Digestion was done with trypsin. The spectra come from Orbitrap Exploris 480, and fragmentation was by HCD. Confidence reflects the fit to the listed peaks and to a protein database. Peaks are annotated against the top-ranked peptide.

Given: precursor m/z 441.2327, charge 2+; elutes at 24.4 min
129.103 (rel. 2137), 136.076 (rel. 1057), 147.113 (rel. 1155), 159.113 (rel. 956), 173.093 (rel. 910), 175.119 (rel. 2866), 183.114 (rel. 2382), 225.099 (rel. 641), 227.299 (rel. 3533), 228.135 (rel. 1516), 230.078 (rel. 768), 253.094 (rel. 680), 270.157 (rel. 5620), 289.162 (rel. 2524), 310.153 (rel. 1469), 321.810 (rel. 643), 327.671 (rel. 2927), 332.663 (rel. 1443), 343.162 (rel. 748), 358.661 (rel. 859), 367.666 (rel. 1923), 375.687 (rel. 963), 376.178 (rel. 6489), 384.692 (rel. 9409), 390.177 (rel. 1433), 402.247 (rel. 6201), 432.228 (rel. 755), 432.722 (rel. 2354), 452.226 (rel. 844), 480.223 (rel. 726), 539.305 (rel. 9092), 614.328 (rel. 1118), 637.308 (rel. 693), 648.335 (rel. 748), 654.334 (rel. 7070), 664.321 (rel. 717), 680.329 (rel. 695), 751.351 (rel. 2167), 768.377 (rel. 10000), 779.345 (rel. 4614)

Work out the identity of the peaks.
ion	m/z
y1	175.119
int DH-CO	225.099
b2	228.135
int ND	230.078
int DH	253.094
y4^2	270.157
y2	289.162
y5^2	327.671
b3	343.162
y6-H2O^2	375.687
y6-NH3^2	376.178
y6^2	384.692
y3	402.247
prec-H2O^2	432.228
prec-NH3^2	432.722
a4	452.226
b4	480.223
y4	539.305
y5-NH3	637.308
y5	654.334
y6-NH3	751.351
y6	768.377

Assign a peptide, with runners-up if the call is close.
INDHLNR
Confidence: 99%

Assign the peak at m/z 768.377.
At m/z 768.377 the ion is y6, which denotes the last 6 residues (NDHLNR), charge 1+.

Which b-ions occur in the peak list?
b2, b3 and b4.

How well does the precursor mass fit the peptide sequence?
The error is -0.8 ppm, given a calculated m/z of 441.2330.

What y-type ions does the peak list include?
y1, y2, y3, y4, y5 and y6.